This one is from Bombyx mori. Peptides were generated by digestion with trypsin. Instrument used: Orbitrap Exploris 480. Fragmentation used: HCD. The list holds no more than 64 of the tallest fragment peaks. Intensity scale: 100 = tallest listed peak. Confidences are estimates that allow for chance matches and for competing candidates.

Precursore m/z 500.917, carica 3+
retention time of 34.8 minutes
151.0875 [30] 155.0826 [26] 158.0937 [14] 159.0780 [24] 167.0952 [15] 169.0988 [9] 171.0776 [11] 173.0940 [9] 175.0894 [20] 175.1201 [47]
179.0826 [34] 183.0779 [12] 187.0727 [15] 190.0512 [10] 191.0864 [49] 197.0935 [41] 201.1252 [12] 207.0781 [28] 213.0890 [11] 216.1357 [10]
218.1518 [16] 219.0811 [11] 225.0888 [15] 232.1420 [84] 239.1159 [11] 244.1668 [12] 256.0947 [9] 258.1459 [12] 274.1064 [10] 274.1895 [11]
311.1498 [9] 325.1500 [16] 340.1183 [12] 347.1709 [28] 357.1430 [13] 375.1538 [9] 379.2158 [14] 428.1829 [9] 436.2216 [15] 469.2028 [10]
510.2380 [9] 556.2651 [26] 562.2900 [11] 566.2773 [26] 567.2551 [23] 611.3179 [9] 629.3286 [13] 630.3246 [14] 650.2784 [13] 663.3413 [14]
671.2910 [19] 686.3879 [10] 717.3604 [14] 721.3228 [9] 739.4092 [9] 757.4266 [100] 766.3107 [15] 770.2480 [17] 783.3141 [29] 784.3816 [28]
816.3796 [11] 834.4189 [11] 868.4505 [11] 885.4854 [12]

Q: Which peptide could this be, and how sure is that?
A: {"(+42.01)-QADASTQPDRLEK": "very likely"}

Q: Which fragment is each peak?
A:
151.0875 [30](unassigned) 155.0826 [26](unassigned) 158.0937 [14](unassigned) 159.0780 [24](unassigned) 167.0952 [15](unassigned) 169.0988 [9](unassigned) 171.0776 [11](b1) 173.0940 [9](unassigned) 175.0894 [20](unassigned) 175.1201 [47](unassigned)
179.0826 [34](unassigned) 183.0779 [12](unassigned) 187.0727 [15](unassigned) 190.0512 [10](unassigned) 191.0864 [49](unassigned) 197.0935 [41](unassigned) 201.1252 [12](unassigned) 207.0781 [28](unassigned) 213.0890 [11](unassigned) 216.1357 [10](unassigned)
218.1518 [16](unassigned) 219.0811 [11](unassigned) 225.0888 [15](b2-NH3) 232.1420 [84](unassigned) 239.1159 [11](unassigned) 244.1668 [12](unassigned) 256.0947 [9](unassigned) 258.1459 [12](y2-H2O) 274.1064 [10](unassigned) 274.1895 [11](unassigned)
311.1498 [9](unassigned) 325.1500 [16](unassigned) 340.1183 [12](b3-NH3) 347.1709 [28](unassigned) 357.1430 [13](b3) 375.1538 [9](unassigned) 379.2158 [14](y6 2+) 428.1829 [9](b4) 436.2216 [15](unassigned) 469.2028 [10](unassigned)
510.2380 [9](unassigned) 556.2651 [26](unassigned) 562.2900 [11](unassigned) 566.2773 [26](unassigned) 567.2551 [23](unassigned) 611.3179 [9](unassigned) 629.3286 [13](unassigned) 630.3246 [14](y11 2+) 650.2784 [13](unassigned) 663.3413 [14](unassigned)
671.2910 [19](unassigned) 686.3879 [10](unassigned) 717.3604 [14](unassigned) 721.3228 [9](unassigned) 739.4092 [9](y6-H2O) 757.4266 [100](y6) 766.3107 [15](unassigned) 770.2480 [17](unassigned) 783.3141 [29](unassigned) 784.3816 [28](unassigned)
816.3796 [11](unassigned) 834.4189 [11](unassigned) 868.4505 [11](y7-NH3) 885.4854 [12](y7)

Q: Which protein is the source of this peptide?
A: Uncharacterized protein (101744109, A0A8R1WIC9), residues 262 to 274.

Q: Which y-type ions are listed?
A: y6, y7 and y11.

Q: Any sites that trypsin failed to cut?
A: The number of missed sites is 1: after R10.